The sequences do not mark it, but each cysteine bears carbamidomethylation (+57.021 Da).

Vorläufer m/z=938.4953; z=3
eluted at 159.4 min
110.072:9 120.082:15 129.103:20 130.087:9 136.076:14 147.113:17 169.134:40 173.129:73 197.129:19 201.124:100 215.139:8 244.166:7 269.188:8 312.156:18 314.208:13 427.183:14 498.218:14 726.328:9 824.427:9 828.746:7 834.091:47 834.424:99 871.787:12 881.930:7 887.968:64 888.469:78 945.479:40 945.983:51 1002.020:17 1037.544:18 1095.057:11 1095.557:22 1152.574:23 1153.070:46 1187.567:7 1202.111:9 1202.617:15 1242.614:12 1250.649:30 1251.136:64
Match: SLLPVDDAIN(deam)GLSEEQRQLRQTMAK - 0.85 or anything else - 0.15
Chemical formula: C118H201N35O42S
Monoisotopic mass: 2812.4389 Da
Share of listed intensity explained: 76%
Cleavages seen: 10 of 24
From protein: Isovaleryl-CoA dehydrogenase, mitochondrial (IVD, P26440)
Residues: 34-58
Taxon: Homo sapiens
Peak labels:
129.103: y1-H2O
130.087: y1-NH3
147.113: y1
173.129: a2
201.124: b2
312.156: internal PVD
314.208: b3
427.183: internal PVDD
498.218: internal PVDDA
834.091: y22+++
834.424: y22+++ isotope
871.787: y23+++
887.968: y15++
888.469: y15++ isotope
945.479: y16++
945.983: y16++ isotope
1002.020: y17++
1037.544: y18++
1095.057: y19++
1095.557: y19++ isotope
1152.574: y20++
1153.070: y20++ isotope
1202.111: y21++
1202.617: y21++ isotope

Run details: Species: Homo sapiens. Sample conditions: method: Q Exactive, LC-MS/MS. The peptide ions were fragmented by HCD.